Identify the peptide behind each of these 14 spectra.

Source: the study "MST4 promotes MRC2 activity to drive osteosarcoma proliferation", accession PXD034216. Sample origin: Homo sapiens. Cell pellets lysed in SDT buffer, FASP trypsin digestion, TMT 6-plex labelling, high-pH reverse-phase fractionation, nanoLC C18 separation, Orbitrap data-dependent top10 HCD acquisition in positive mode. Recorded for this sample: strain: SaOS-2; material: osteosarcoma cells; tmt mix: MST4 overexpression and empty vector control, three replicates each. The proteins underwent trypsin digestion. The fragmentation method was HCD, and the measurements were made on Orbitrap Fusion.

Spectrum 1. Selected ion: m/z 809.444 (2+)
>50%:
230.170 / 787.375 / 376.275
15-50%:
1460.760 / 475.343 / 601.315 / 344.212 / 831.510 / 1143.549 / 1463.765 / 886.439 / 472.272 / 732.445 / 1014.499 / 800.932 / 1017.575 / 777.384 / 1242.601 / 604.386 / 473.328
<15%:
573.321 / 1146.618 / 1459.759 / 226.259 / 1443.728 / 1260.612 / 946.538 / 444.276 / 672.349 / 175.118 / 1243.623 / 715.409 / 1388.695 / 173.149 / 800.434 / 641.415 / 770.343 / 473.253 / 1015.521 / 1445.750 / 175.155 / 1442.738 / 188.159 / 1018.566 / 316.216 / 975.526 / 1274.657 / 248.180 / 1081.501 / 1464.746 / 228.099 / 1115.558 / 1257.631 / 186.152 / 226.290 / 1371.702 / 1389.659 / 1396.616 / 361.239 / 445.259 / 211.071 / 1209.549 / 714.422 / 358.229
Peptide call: (tmt)-NQEADVQEVK(tmt)
Match confidence: very strong
Labelled peaks: [(230.170, "intact tag"), (316.216, "a1"), (344.212, "b1"), (376.275, "y1"), (444.276, "a2"), (472.272, "b2"), (475.343, "y2"), (573.321, "a3"), (601.315, "b3"), (604.386, "y3"), (672.349, "b4"), (715.409, "y4-NH3"), (732.445, "y4"), (770.343, "b5-NH3"), (787.375, "b5"), (800.434, "parent-H2O++"), (800.932, "parent-NH3++"), (831.510, "y5"), (886.439, "b6"), (946.538, "y6"), (1014.499, "b7"), (1017.575, "y7"), (1143.549, "b8"), (1146.618, "y8"), (1242.601, "b9")]

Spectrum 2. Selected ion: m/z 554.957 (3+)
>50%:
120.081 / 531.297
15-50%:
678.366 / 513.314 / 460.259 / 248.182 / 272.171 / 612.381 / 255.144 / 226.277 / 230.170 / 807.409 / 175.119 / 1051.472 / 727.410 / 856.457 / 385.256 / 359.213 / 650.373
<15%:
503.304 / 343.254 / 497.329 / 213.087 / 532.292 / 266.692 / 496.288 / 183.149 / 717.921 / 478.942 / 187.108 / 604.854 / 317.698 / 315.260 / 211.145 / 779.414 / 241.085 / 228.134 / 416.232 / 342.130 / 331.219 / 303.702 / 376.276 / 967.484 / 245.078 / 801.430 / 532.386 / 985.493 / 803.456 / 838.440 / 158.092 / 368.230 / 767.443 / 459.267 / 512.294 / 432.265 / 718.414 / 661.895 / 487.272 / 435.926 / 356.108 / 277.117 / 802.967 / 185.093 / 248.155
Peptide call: (tmt)-ETAFEEDVQLPR
Match confidence: very strong
Labelled peaks: [(120.081, "immonium F"), (158.092, "y1-NH3"), (175.119, "y1"), (183.149, "int. LP-CO"), (211.145, "int. LP"), (228.134, "int. VQ"), (230.170, "intact tag"), (245.078, "int. ED"), (255.144, "y2-NH3"), (272.171, "y2"), (277.117, "int. FE"), (331.219, "a1"), (359.213, "b1"), (368.230, "y3-NH3"), (385.256, "y3"), (432.265, "a2"), (460.259, "b2"), (496.288, "y4-NH3"), (503.304, "a3"), (513.314, "y4"), (531.297, "b3"), (612.381, "y5"), (650.373, "a4"), (678.366, "b4"), (727.410, "y6"), (779.414, "a5"), (807.409, "b5"), (838.440, "y7-H2O"), (856.457, "y7"), (967.484, "y8-H2O"), (985.493, "y8"), (1051.472, "b7")]

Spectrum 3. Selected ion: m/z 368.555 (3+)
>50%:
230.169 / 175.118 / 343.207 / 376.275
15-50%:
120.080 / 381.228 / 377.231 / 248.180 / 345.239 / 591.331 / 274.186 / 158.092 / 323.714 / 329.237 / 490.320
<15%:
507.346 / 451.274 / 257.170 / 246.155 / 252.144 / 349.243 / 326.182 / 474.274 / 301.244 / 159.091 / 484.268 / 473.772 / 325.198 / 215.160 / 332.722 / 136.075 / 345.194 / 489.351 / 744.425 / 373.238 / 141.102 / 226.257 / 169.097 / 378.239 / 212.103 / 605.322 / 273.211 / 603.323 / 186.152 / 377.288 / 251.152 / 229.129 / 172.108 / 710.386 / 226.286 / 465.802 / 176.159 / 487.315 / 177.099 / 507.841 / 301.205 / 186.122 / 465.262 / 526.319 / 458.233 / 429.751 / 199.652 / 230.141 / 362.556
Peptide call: (tmt)-FLRDPAR
Match confidence: very strong
Labelled peaks: [(120.080, "immonium F"), (141.102, "int. PA-CO"), (158.092, "y1-NH3"), (169.097, "int. PA"), (172.108, "y3++"), (175.118, "y1"), (229.129, "y2-NH3"), (230.169, "intact tag"), (246.155, "y2"), (323.714, "b3++"), (325.198, "y3-H2O"), (326.182, "y3-NH3"), (343.207, "y3"), (349.243, "a1"), (381.228, "b4++"), (429.751, "b5++"), (458.233, "y4"), (490.320, "b2"), (710.386, "y6-NH3"), (744.425, "b4-NH3")]

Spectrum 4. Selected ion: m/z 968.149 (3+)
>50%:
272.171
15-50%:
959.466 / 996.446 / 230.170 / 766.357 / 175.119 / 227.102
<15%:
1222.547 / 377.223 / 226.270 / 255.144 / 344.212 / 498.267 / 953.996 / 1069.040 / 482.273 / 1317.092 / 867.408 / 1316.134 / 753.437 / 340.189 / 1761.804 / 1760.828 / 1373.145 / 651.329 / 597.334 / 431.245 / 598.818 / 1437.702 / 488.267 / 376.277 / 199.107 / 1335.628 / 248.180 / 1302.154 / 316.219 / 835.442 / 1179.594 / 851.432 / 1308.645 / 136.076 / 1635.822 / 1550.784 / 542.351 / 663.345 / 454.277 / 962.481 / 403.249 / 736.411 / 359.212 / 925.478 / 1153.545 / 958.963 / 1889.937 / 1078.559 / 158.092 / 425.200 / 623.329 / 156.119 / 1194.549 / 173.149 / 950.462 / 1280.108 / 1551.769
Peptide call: (tmt)-NSGYDTEPEIIEETNIDRVPEPR
Match confidence: very strong
Labelled peaks: [(136.076, "immonium Y"), (158.092, "y1-NH3"), (175.119, "y1"), (199.107, "int. EP-CO"), (227.102, "int. EP"), (230.170, "intact tag"), (255.144, "y2-NH3"), (272.171, "y2"), (316.219, "a1"), (340.189, "int. PEI"), (344.212, "b1"), (377.223, "y6++"), (403.249, "a2"), (431.245, "b2"), (482.273, "y8-H2O++"), (488.267, "b3"), (498.267, "y4"), (597.334, "y5"), (598.818, "y10++"), (651.329, "b4"), (663.345, "y11++"), (736.411, "y6-NH3"), (753.437, "y6"), (766.357, "b5"), (851.432, "y7-NH3"), (867.408, "b6"), (953.996, "y16++"), (996.446, "b7"), (1069.040, "y18++"), (1078.559, "y9-NH3"), (1153.545, "b18++"), (1194.549, "a9"), (1222.547, "b9"), (1280.108, "y22++"), (1308.645, "y11-NH3"), (1316.134, "b21++"), (1335.628, "b10"), (1437.702, "y12-NH3"), (1550.784, "y13-NH3")]

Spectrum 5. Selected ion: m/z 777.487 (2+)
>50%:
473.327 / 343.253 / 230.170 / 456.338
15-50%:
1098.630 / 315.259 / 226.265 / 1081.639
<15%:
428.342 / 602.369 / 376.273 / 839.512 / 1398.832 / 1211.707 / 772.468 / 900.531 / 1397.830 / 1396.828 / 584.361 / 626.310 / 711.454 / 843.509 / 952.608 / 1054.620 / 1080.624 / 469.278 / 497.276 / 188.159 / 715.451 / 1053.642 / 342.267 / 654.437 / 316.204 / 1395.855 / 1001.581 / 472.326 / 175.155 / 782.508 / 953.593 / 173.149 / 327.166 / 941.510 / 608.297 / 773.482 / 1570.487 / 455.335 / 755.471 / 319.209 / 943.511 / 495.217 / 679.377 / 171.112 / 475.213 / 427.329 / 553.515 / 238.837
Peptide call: (tmt)-LLPTGAGLEPK(tmt)
Match confidence: very strong
Labelled peaks: [(171.112, "int. GL"), (230.170, "intact tag"), (315.259, "a1"), (327.166, "int. PTGA"), (343.253, "b1"), (376.273, "y1"), (428.342, "a2"), (456.338, "b2"), (473.327, "y2"), (584.361, "y3-H2O"), (602.369, "y3"), (654.437, "b4"), (711.454, "b5"), (715.451, "y4"), (772.468, "y5"), (839.512, "b7"), (843.509, "y6"), (900.531, "y7"), (952.608, "b8"), (1001.581, "y8"), (1053.642, "a9"), (1080.624, "y9-H2O"), (1081.639, "b9"), (1098.630, "y9"), (1211.707, "y10")]

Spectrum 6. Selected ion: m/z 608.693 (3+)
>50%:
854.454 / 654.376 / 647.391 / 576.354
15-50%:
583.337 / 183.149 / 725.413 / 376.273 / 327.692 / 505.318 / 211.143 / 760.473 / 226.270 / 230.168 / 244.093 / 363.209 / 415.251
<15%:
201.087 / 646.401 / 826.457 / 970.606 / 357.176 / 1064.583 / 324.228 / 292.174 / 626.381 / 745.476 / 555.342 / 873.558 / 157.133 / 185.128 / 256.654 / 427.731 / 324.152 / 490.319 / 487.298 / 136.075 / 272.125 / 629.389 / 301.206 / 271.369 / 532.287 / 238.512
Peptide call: (tmt)-AGGPAAAEPLLAAEK(tmt)
Match confidence: very strong
Labelled peaks: [(157.133, "int. LA-CO"), (183.149, "int. PL-CO"), (185.128, "int. LA"), (201.087, "int. AE"), (211.143, "int. PL"), (230.168, "intact tag"), (272.125, "int. AAE"), (301.206, "b1"), (324.228, "int. PLL"), (376.273, "y1"), (415.251, "b3"), (505.318, "y2"), (555.342, "a5"), (576.354, "y3"), (583.337, "b5"), (626.381, "a6"), (647.391, "y4"), (654.376, "b6"), (725.413, "b7"), (760.473, "y5"), (826.457, "a8"), (854.454, "b8"), (873.558, "y6"), (970.606, "y7"), (1064.583, "b10")]

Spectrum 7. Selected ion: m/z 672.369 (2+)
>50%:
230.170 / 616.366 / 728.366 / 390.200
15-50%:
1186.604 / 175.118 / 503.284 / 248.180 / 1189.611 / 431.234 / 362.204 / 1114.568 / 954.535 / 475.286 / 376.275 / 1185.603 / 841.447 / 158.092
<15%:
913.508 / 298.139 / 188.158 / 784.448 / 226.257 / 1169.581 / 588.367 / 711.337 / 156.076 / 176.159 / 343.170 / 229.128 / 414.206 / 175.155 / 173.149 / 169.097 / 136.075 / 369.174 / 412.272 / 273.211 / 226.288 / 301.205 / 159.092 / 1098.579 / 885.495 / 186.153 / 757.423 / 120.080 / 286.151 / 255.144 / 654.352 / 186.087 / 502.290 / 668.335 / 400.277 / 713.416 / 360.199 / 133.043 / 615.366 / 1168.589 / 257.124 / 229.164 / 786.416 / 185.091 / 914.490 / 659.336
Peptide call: (tmt)-C(cam)LLPAEAGGAR
Match confidence: very strong
Labelled peaks: [(133.043, "immonium C(cam)"), (158.092, "y1-NH3"), (169.097, "int. PA"), (175.118, "y1"), (186.087, "int. AGG"), (229.128, "y2-NH3"), (230.170, "intact tag"), (257.124, "int. AGGA"), (286.151, "y3-NH3"), (298.139, "int. PAE"), (343.170, "y4-NH3"), (360.199, "y4"), (362.204, "a1"), (369.174, "int. PAEA"), (390.200, "b1"), (414.206, "y5-NH3"), (431.234, "y5"), (475.286, "a2"), (503.284, "b2"), (588.367, "a3"), (616.366, "b3"), (711.337, "y8-NH3"), (713.416, "b4"), (728.366, "y8"), (784.448, "b5"), (841.447, "y9"), (913.508, "b6"), (954.535, "y10"), (1098.579, "b9")]

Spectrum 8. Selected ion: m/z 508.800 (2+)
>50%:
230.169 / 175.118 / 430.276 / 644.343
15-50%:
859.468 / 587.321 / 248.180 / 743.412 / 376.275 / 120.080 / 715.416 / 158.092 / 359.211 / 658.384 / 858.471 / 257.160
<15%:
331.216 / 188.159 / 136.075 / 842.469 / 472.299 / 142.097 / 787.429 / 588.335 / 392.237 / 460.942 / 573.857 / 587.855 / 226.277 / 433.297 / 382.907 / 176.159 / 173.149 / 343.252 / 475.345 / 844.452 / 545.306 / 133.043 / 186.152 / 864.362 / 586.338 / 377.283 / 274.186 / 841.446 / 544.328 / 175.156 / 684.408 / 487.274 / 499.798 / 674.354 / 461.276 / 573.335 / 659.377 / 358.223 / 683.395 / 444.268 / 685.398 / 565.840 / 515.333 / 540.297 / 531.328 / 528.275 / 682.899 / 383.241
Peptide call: (tmt)-ELDGVVR
Match confidence: very strong
Labelled peaks: [(158.092, "y1-NH3"), (175.118, "y1"), (230.169, "intact tag"), (257.160, "y2-NH3"), (274.186, "y2"), (331.216, "a1"), (359.211, "b1"), (430.276, "y4"), (472.299, "b2"), (499.798, "parent-H2O++"), (528.275, "y5-NH3"), (545.306, "y5"), (587.321, "b3"), (644.343, "b4"), (658.384, "y6"), (715.416, "a5"), (743.412, "b5")]

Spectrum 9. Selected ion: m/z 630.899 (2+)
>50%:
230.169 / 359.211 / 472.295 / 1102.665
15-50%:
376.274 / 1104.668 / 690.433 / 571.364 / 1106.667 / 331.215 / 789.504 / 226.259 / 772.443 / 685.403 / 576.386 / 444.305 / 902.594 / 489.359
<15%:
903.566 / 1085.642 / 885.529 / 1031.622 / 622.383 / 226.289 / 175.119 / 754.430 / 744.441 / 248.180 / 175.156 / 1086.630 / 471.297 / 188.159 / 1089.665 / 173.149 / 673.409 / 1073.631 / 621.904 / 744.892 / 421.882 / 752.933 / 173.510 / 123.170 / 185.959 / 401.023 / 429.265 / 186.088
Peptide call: (tmt)-EIVNSLK(tmt)
Match confidence: very strong
Labelled peaks: [(230.169, "intact tag"), (331.215, "a1"), (359.211, "b1"), (376.274, "y1"), (444.305, "a2"), (472.295, "b2"), (489.359, "y2"), (571.364, "b3"), (576.386, "y3"), (621.904, "parent-H2O++"), (622.383, "parent-NH3++"), (673.409, "y4-NH3"), (685.403, "b4"), (690.433, "y4"), (744.441, "a5"), (754.430, "b5-H2O"), (772.443, "b5"), (789.504, "y5"), (885.529, "b6"), (902.594, "y6")]

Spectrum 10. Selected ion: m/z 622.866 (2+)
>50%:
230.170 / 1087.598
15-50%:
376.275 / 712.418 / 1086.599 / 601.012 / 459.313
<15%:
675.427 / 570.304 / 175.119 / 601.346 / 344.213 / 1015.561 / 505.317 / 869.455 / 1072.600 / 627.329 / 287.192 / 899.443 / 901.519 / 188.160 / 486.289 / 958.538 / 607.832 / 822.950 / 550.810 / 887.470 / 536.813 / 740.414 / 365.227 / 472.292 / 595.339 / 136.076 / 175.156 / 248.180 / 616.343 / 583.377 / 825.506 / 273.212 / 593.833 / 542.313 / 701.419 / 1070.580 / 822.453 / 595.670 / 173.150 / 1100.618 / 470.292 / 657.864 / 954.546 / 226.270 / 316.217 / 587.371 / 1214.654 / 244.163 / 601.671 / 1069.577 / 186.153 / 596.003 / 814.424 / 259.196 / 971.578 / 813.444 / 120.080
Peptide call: (tmt)-GGPEGLEK(tmt)
Match confidence: very strong
Labelled peaks: [(230.170, "intact tag"), (259.196, "a1"), (287.192, "b1"), (316.217, "a2"), (344.213, "b2"), (376.275, "y1"), (505.317, "y2"), (542.313, "a4"), (570.304, "b4"), (627.329, "b5"), (675.427, "y4"), (712.418, "a6"), (740.414, "b6"), (869.455, "b7"), (901.519, "y6"), (958.538, "y7")]

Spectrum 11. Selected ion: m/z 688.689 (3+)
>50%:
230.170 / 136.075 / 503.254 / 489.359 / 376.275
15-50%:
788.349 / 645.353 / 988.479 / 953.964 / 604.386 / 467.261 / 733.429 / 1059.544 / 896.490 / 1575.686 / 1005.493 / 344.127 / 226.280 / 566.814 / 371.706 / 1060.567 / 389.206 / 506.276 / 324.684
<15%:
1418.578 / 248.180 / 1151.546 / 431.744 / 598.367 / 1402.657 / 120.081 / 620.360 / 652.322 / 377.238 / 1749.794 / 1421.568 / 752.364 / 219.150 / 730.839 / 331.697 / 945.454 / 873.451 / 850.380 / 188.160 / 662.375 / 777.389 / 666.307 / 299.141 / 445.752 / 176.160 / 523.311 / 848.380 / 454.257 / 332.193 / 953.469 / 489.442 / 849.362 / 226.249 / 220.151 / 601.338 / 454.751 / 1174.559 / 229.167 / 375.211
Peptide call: (tmt)-FERPMDYYEDLK(tmt)
Match confidence: very strong
Labelled peaks: [(120.081, "immonium F"), (136.075, "immonium Y"), (230.170, "intact tag"), (331.697, "b3++"), (344.127, "int. PMD"), (371.706, "b4-NH3++"), (376.275, "y1"), (377.238, "b1"), (489.359, "y2"), (503.254, "b6++"), (506.276, "b2"), (604.386, "y3"), (645.353, "b3-NH3"), (662.375, "b3"), (666.307, "b8++"), (730.839, "b9++"), (733.429, "y4"), (788.349, "b10++"), (873.451, "b5-NH3"), (896.490, "y5"), (988.479, "b6-NH3"), (1005.493, "b6"), (1059.544, "y6"), (1151.546, "b7-NH3"), (1402.657, "y9"), (1575.686, "b10")]

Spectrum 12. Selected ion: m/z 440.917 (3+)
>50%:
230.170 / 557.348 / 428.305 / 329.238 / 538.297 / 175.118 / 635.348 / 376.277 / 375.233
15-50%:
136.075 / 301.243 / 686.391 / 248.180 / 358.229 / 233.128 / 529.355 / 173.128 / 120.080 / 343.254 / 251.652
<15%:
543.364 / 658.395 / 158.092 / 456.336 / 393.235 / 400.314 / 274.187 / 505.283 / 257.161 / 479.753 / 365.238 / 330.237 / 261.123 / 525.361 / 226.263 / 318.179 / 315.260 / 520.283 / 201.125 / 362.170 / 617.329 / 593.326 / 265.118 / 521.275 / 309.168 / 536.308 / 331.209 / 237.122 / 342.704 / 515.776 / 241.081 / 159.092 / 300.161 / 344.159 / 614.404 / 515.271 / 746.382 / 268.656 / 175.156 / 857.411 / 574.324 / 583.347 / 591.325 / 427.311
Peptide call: (tmt)-VVEEPYTVR
Match confidence: very strong
Labelled peaks: [(136.075, "immonium Y"), (158.092, "y1-NH3"), (173.128, "int. TV-CO"), (175.118, "y1"), (201.125, "int. TV"), (230.170, "intact tag"), (233.128, "int. PY-CO"), (237.122, "int. YT-CO"), (257.161, "y2-NH3"), (261.123, "int. PY"), (265.118, "int. YT"), (274.187, "y2"), (301.243, "a1"), (318.179, "y5++"), (329.238, "b1"), (344.159, "int. PYT-H2O"), (362.170, "int. PYT"), (375.233, "y3"), (400.314, "a2"), (428.305, "b2"), (520.283, "y4-H2O"), (521.275, "y4-NH3"), (529.355, "a3"), (538.297, "y4"), (557.348, "b3"), (635.348, "y5"), (658.395, "a4"), (686.391, "b4"), (746.382, "y6-H2O")]

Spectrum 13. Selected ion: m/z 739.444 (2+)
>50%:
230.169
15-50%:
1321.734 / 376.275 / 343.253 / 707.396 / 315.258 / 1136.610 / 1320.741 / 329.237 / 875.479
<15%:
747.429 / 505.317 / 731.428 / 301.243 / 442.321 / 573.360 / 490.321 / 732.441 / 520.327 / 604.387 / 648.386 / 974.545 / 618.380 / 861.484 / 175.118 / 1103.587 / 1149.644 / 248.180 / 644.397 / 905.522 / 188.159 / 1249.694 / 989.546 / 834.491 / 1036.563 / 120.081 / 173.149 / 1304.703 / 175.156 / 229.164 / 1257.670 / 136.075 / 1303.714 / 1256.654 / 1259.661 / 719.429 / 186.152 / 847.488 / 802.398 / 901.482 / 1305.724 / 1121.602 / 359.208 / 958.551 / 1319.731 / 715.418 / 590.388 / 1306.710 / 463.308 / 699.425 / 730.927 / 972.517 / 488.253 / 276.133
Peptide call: (tmt)-VLMASVQGSK(tmt)
Match confidence: very strong
Labelled peaks: [(230.169, "intact tag"), (301.243, "a1"), (329.237, "b1"), (376.275, "y1"), (442.321, "b2"), (463.308, "y2"), (520.327, "y3"), (573.360, "b3"), (644.397, "b4"), (648.386, "y4"), (730.927, "parent-NH3++"), (731.428, "b5"), (834.491, "y6"), (905.522, "y7"), (958.551, "b7"), (1036.563, "y8"), (1149.644, "y9")]

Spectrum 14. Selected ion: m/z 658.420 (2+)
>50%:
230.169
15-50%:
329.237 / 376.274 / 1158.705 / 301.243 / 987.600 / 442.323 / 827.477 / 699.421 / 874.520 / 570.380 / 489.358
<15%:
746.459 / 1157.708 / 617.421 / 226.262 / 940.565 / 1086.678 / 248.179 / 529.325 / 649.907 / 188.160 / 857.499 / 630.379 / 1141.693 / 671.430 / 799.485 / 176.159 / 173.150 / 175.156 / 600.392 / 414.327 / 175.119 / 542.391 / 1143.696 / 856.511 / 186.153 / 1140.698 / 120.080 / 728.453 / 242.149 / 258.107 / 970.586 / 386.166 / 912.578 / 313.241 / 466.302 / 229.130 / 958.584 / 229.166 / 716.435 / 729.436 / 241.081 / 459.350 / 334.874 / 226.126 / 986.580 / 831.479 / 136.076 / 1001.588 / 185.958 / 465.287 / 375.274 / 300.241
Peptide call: (tmt)-VLQEQIK(tmt)
Match confidence: strong
Other contenders: (tmt)-VLQEQLK(tmt), very weak
The sequence fits with Ile and with Leu.
Labelled peaks (best match): [(230.169, "intact tag"), (242.149, "int. LQ"), (258.107, "int. QE"), (301.243, "a1"), (329.237, "b1"), (376.274, "y1"), (386.166, "int. QEQ"), (414.327, "a2"), (442.323, "b2"), (489.358, "y2"), (542.391, "a3"), (570.380, "b3"), (600.392, "y3-NH3"), (617.421, "y3"), (649.907, "parent-NH3++"), (671.430, "a4"), (699.421, "b4"), (728.453, "y4-H2O"), (729.436, "y4-NH3"), (746.459, "y4"), (799.485, "a5"), (827.477, "b5"), (856.511, "y5-H2O"), (857.499, "y5-NH3"), (874.520, "y5"), (940.565, "b6"), (987.600, "y6")]